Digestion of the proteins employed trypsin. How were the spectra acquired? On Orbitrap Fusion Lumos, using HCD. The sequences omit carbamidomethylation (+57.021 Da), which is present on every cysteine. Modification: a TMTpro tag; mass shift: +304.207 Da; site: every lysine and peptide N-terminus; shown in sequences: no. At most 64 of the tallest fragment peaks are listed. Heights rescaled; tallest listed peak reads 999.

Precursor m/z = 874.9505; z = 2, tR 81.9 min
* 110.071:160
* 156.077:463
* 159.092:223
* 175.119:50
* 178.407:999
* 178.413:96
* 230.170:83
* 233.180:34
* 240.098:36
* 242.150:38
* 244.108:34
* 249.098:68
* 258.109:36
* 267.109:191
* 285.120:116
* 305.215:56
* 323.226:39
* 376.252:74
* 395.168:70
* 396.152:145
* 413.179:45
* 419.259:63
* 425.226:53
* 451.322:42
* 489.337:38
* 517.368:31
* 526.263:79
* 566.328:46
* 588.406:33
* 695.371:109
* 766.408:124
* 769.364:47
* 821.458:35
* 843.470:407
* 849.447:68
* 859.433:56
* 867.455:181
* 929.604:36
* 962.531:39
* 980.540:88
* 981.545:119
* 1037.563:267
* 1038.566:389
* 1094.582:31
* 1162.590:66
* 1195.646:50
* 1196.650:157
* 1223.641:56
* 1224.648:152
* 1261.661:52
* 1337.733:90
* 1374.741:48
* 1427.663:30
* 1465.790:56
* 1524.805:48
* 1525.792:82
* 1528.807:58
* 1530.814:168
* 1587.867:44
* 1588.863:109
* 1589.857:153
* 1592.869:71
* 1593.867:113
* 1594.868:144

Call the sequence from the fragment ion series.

At charge 2+, a precursor m/z of 874.9505 gives a neutral mass of 1747.886 Da.

Stepping through the y ions from the C-terminus, beginning from water plus a proton (19.018):
y1 156.077: +137.059 = H
y2 285.120: +129.043 = E
y3 413.179: +128.059 = Q
y4 526.263: +113.084 = L/I
y6 769.364: +243.101 = a gap that could be D + Q, or E + N, or G + W
Mass difference, last y ion to MH+: 979.53 = a gap of unknown composition

Reading the b ions from the N-terminus, with a proton (1.007) as the start:
b1 419.259: +418.252 = N with the terminal +304.21
b2 566.328: +147.069 = F
b3 695.371: +129.043 = E
b4 766.408: +71.037 = A
b5 867.455: +101.047 = T
b6 980.540: +113.085 = L/I
b7 1037.563: +57.023 = G
b8 1223.641: +186.078 = W

Calculated mass 1747.885 Da; matched peptide NFEATLGWLQEH. The steps do not tell L from I, so the letters chosen there are not shown by the ladders.

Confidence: 99%
Matched peaks: 110.071: H immonium, 156.077: y1, 159.092: W immonium, 267.109: y2-H2O, 285.120: y2, 305.215: tag ion, 395.168: y3-H2O, 396.152: y3-NH3, 413.179: y3, 419.259: b1, 526.263: y4, 566.328: b2, 695.371: b3, 766.408: b4, 769.364: y6, 849.447: b5-H2O, 867.455: b5, 962.531: b6-H2O, 980.540: b6, 1037.563: b7, 1195.646: a8, 1223.641: b8